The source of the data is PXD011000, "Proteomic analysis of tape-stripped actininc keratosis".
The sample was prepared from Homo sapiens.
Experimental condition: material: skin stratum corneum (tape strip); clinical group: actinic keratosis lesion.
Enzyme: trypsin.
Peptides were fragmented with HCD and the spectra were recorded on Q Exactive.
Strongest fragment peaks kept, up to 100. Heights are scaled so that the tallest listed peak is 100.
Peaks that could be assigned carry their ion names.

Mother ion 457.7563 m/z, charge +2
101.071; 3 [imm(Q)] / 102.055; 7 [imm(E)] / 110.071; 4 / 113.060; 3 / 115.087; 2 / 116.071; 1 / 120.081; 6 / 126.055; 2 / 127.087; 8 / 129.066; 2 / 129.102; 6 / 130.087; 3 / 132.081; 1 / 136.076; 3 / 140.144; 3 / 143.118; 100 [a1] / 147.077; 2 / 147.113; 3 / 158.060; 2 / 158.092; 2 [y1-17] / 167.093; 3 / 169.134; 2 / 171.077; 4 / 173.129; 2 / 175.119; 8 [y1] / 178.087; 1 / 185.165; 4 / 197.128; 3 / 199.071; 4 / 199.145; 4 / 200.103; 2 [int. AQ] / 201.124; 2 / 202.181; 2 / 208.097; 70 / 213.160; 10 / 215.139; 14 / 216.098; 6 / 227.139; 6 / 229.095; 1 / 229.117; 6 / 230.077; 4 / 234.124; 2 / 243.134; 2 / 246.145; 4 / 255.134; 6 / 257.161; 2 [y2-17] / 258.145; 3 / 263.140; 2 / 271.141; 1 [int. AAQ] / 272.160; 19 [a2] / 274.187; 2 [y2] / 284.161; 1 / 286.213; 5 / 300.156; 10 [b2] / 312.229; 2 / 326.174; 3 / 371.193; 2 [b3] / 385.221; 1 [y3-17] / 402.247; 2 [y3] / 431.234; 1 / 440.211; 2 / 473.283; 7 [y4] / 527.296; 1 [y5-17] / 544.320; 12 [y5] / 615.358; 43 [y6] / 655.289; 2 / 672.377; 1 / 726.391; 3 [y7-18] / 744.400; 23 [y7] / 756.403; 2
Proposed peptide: [+57.0215]-LEAAAQVR (good, 90%)
Modified residues: carbamidomethylation on the N-terminus
Formula: C38H67N13O13
Calculated monoisotopic mass: 913.4981 Da
Bonds covered: 7 of 7
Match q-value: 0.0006
Precursor neutral mass: 913.498 Da